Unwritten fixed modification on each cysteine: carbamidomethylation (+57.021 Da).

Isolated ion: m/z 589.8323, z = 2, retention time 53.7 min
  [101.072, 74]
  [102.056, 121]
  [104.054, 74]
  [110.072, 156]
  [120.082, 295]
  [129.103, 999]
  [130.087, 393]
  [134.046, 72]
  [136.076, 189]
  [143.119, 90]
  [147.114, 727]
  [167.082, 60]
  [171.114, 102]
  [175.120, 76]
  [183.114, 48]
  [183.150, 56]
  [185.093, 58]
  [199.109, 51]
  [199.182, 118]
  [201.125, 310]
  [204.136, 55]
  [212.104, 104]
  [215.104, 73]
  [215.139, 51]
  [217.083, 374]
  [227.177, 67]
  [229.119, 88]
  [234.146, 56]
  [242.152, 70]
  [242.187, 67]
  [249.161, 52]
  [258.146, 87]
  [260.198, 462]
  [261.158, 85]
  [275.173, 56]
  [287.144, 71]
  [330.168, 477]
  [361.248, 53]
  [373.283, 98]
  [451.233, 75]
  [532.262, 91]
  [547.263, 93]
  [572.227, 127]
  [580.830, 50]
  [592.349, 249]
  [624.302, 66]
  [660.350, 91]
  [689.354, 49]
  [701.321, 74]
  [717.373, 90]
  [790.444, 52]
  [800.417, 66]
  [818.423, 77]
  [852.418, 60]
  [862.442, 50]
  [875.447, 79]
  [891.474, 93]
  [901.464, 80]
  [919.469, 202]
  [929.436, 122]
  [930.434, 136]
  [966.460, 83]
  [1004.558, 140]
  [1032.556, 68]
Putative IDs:
1) RENFLGTTLK | 99%
Chemical formula: C52H87N15O16
Theoretical neutral mass: 1177.6455 Da
Protein: Presequence protease, mitochondrial (CYM1, Q5A301)
Position in protein: 985-994
Organism: Candida albicans
Residues whose order the peaks leave open: R1-F4
Fragment assignments:
* 102.056 = E immonium
* 120.082 = F immonium
* 129.103 = y1-H2O
* 130.087 = y1-NH3
* 147.114 = y1
* 242.187 = y2-H2O
* 260.198 = y2
* 361.248 = y3
* 451.233 = b8-H2O²⁺
* 547.263 = b4
* 580.830 = precursor-H2O²⁺
* 660.350 = b5
* 717.373 = b6
* 800.417 = b7-H2O
* 818.423 = b7
* 891.474 = a8
* 901.464 = b8-H2O
* 919.469 = b8
* 1004.558 = a9
* 1032.556 = b9

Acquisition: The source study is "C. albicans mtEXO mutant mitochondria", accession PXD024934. Species sampled: Candida albicans. The sample: material: isolated mitochondria; extract: FASP trypsin digest. Digestion was done with trypsin. Note that the data were acquired on LTQ Orbitrap Elite with HCD fragmentation.